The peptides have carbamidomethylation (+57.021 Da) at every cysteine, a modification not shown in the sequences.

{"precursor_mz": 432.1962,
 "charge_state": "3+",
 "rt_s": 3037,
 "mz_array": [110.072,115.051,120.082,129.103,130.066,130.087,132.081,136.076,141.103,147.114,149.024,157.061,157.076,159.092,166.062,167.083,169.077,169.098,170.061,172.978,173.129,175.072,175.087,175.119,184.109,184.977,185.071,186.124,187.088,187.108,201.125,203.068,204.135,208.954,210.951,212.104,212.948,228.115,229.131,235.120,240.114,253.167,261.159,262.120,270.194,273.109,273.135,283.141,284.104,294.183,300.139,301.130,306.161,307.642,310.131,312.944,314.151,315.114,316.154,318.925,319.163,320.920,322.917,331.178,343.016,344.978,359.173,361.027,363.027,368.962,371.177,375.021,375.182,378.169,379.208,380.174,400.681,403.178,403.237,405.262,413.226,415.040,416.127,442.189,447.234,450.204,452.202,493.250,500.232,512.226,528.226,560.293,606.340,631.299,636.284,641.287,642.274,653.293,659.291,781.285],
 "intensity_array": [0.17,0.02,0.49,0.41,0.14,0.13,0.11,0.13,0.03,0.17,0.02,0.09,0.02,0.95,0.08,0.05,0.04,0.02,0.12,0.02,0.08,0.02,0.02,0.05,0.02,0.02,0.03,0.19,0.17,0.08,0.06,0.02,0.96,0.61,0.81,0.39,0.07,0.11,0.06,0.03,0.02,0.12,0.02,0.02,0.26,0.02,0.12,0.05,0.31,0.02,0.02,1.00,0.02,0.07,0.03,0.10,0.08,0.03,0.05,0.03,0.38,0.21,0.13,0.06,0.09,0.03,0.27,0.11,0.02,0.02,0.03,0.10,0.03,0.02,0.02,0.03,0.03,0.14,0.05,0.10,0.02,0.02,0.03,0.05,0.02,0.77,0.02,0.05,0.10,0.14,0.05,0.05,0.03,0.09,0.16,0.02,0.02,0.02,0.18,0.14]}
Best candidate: YHPNFWMDGK
Certainty: confident, 99%
Mods: none | Formula: C61H79N15O15S | Intensity explained: 56% | Backbone bonds with an ion: 7 of 9 | Protein match: Tyrosine-protein kinase ITK/TSK (ITK, Q08881) | Protein positions: 120-129 | Protein's organism: Homo sapiens | Order not shown by the fragments: Y1-H2, P3-N4
Labelled peaks:
b2 301.130
y2 204.135
immonium W 159.092
y4 450.204
immonium F 120.082
y1-H2O 129.103
PN internal 212.104
y3 319.163
PNF internal 359.173
y2-H2O 186.124
b5 659.291
immonium H 110.072
y1 147.114
y5 636.284
b4 512.226
y1-NH3 130.087
immonium Y 136.076
a2 273.135
a5 631.299
y2-NH3 187.108
HP internal 235.120
y5-NH3++ 310.131
b3-H2O 380.174
PN-CO internal 184.109
NF internal 262.120
b5-H2O 641.287
b5-NH3 642.274

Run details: Source species: Homo sapiens. Protease: trypsin. The spectra were recorded with HCD fragmentation.